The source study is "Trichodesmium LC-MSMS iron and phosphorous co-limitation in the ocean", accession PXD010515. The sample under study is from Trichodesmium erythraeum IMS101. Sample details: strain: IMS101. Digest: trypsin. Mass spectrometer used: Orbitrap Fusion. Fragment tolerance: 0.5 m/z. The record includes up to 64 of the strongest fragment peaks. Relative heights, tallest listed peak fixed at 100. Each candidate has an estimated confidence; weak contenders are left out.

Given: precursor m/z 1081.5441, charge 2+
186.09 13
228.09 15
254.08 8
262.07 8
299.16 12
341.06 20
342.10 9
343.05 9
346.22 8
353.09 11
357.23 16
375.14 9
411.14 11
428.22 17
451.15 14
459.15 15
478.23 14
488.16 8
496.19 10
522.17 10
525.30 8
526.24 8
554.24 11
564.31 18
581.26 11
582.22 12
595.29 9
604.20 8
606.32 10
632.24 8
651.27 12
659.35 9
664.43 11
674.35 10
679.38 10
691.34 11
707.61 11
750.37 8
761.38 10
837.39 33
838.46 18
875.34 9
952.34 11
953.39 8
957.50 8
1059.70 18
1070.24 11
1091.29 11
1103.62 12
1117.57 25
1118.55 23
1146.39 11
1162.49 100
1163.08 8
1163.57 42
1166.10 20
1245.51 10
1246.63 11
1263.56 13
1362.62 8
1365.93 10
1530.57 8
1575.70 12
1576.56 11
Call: LNLM(ox)VVDDEPNNLDLLYR
Assignment confidence: fairly confident
Monoisotopic mass: 2161.0725 Da
Mass error: +0.5 ppm
Share of listed intensity explained: 16%
Precursor neutral mass: 2161.074 Da
Stretches of unproven order: L1-N2, V6-D8, P10-L13, L16-R18
Peak annotations:
1117.57	y9
341.06	b3
564.31	y4
228.09	b2
451.15	y3
1575.70	y13
1576.56	y13 13C
1246.63	y10
679.38	y5
488.16	b4